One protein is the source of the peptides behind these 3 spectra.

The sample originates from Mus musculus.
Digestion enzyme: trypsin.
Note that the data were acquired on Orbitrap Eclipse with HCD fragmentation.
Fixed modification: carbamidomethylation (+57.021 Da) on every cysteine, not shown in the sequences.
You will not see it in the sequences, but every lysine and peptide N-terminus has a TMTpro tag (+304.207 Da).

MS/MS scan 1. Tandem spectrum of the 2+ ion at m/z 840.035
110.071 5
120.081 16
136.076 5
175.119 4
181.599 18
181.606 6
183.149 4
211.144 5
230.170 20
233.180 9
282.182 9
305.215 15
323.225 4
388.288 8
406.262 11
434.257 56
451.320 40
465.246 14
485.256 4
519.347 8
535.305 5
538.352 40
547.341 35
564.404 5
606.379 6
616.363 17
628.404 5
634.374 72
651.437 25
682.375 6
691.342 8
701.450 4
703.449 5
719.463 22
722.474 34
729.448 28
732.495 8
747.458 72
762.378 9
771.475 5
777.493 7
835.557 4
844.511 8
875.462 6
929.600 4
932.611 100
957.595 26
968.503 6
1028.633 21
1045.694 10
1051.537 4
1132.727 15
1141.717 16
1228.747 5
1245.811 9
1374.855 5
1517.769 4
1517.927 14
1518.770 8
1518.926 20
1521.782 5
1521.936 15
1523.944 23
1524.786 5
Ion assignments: [(183.149, "int LP-CO"), (211.144, "int LP"), (282.182, "int PIA"), (305.215, "cleaved tag"), (406.262, "a1"), (434.257, "b1"), (451.320, "y1"), (519.347, "a2"), (538.352, "y2"), (547.341, "b2"), (606.379, "a3"), (616.363, "b3-H2O"), (634.374, "b3"), (651.437, "y3"), (719.463, "a4"), (722.474, "y4"), (729.448, "b4-H2O"), (747.458, "b4"), (835.557, "y5"), (844.511, "b5"), (929.600, "a6"), (932.611, "y6"), (957.595, "b6"), (1028.633, "b7"), (1045.694, "y7"), (1132.727, "y8"), (1141.717, "b8"), (1228.747, "b9"), (1245.811, "y9")]
Suggested sequence: EISLPIALSK (0.99)

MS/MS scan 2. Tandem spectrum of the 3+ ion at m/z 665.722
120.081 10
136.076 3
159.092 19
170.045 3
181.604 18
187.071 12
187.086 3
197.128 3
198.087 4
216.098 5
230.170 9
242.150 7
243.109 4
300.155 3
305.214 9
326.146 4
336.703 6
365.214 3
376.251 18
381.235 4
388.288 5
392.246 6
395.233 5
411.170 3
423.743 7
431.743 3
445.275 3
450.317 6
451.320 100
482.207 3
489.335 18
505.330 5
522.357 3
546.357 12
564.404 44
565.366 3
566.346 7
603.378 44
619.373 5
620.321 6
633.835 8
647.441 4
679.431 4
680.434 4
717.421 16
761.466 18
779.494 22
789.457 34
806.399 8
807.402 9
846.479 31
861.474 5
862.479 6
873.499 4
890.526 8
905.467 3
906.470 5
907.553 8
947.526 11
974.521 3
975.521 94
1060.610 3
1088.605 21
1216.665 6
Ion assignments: [(159.092, "immonium W"), (187.071, "int GE"), (198.087, "int NT-H2O"), (216.098, "int NT"), (242.150, "int LQ"), (243.109, "int QN"), (300.155, "int GEL"), (305.214, "cleaved tag"), (376.251, "b1"), (445.275, "y5-H2O++"), (451.320, "y1"), (489.335, "b2"), (546.357, "b3"), (564.404, "y2"), (603.378, "b4"), (647.441, "y3-H2O"), (761.466, "a5"), (779.494, "y4"), (789.457, "b5"), (846.479, "b6"), (890.526, "y5-NH3"), (907.553, "y5"), (947.526, "a7"), (975.521, "b7"), (1060.610, "a8"), (1088.605, "b8"), (1216.665, "b9")]
Suggested sequence: ALGGWGELQNTIK (0.99)

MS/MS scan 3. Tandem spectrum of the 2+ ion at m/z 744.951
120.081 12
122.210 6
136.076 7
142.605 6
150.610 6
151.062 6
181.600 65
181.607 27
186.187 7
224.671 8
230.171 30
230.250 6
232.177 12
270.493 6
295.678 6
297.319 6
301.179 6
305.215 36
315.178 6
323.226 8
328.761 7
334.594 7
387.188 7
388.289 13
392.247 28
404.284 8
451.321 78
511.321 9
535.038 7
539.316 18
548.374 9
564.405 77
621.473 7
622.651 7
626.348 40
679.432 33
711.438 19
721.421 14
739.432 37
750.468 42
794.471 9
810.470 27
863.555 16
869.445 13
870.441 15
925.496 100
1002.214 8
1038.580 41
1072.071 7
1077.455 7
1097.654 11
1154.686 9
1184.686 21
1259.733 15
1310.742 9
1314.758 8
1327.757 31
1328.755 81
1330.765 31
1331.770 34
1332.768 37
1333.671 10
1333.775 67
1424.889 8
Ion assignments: [(120.081, "immonium F"), (305.215, "cleaved tag"), (387.188, "int SIAD"), (392.247, "b1"), (451.321, "y1"), (511.321, "a2"), (539.316, "b2"), (564.405, "y2"), (626.348, "b3"), (679.432, "y3"), (711.438, "a4"), (721.421, "b4-H2O"), (739.432, "b4"), (750.468, "y4"), (810.470, "b5"), (863.555, "y5"), (925.496, "b6"), (1038.580, "b7"), (1097.654, "y7")]
Suggested sequence: SFSIADLK (0.99)

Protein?
Leukotriene A-4 hydrolase (Lta4h, P24527).

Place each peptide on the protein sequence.
EISLPIALSK (88-97), ALGGWGELQNTIK (343-355), SFSIADLK (486-493).

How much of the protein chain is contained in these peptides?
Coverage = 31/611 residues = 5%.